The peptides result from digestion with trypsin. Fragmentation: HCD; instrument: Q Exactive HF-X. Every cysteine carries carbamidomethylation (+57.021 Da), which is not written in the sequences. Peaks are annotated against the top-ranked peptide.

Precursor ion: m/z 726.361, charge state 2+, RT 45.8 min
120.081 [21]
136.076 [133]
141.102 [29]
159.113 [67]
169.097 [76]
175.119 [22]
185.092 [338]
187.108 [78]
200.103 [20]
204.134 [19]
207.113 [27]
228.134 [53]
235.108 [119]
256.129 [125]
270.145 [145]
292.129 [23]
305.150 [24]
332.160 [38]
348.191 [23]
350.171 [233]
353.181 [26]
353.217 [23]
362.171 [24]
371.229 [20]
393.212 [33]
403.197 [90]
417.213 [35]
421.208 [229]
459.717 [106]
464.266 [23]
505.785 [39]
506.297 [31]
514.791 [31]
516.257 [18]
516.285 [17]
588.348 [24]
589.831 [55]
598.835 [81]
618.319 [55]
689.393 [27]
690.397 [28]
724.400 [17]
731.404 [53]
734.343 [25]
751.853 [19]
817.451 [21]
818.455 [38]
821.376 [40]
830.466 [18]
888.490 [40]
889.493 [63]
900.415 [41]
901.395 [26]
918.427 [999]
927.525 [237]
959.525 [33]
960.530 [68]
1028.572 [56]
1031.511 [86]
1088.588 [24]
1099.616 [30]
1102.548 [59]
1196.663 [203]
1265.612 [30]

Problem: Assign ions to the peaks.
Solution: 175.119 = y1 +R | 734.343 = y7 | 821.376 = y8 +S | 918.427 = y9 +P | 459.717 = y9^2+ | 1031.511 = y10 +L | 516.257 = y10^2+ | 1102.548 = y11 +A | 1265.612 = y12 +Y | 187.108 = b2 +SV | 350.171 = b3 +Y | 421.208 = b4 +A | 900.415 = y9-H2O | 901.395 = y9-NH3 | 169.097 = b2-H2O | 332.160 = b3-H2O | 403.197 = b4-H2O | 516.285 = b5-H2O | 159.113 = a2 | 393.212 = a4 | 185.092 = int PS | 207.113 = int YA-CO | 235.108 = int YA | 348.191 = int YAL | 136.076 = imm(Y)

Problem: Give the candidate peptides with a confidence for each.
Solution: SVYALPSSSNSSPR
Confidence: firm

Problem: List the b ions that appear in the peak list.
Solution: b2, b3 and b4.

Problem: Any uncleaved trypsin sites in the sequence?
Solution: No missed sites.

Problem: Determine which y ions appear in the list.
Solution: y1, y7, y8, y9, y10, y11 and y12.